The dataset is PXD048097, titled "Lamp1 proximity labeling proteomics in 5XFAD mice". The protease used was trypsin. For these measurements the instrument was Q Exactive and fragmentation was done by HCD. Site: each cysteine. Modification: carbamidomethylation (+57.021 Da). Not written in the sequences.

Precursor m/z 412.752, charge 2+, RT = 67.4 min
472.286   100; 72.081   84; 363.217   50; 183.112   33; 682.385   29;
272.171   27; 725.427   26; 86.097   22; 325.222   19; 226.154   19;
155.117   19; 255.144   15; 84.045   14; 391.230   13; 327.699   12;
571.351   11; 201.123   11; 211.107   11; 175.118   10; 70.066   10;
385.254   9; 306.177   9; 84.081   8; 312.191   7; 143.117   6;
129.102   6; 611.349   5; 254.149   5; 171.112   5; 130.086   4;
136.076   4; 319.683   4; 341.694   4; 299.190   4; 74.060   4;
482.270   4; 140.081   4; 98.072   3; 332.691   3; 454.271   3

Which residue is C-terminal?
R (arginine).

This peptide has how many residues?
8 residues in total.

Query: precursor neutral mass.
823.489 Da, the result of (m/z minus 1.00728) times 2.

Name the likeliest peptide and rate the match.
TVAPALPR
Reliability: fairly high, 95%
Alternative assignments: nothing close

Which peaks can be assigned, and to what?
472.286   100 [n/a]; 72.081   84 [V immonium]; 363.217   50 [n/a]; 183.112   33 [b2-H2O]; 682.385   29 [n/a];
272.171   27 [y2]; 725.427   26 [n/a]; 86.097   22 [L/I immonium]; 325.222   19 [n/a]; 226.154   19 [n/a];
155.117   19 [n/a]; 255.144   15 [y2-NH3]; 84.045   14 [n/a]; 391.230   13 [n/a]; 327.699   12 [n/a];
571.351   11 [n/a]; 201.123   11 [b2]; 211.107   11 [n/a]; 175.118   10 [y1]; 70.066   10 [P immonium];
385.254   9 [y3]; 306.177   9 [n/a]; 84.081   8 [n/a]; 312.191   7 [n/a]; 143.117   6 [n/a];
129.102   6 [n/a]; 611.349   5 [n/a]; 254.149   5 [b3-H2O]; 171.112   5 [n/a]; 130.086   4 [n/a];
136.076   4 [n/a]; 319.683   4 [n/a]; 341.694   4 [n/a]; 299.190   4 [n/a]; 74.060   4 [a1];
482.270   4 [n/a]; 140.081   4 [n/a]; 98.072   3 [n/a]; 332.691   3 [n/a]; 454.271   3 [n/a]

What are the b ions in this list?
b2.

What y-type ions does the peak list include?
y1, y2 and y3.

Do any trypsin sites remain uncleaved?
There are none.

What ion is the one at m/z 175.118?
The peak at m/z 175.118 is the ion y1, which here means the last residue (R), charge 1+.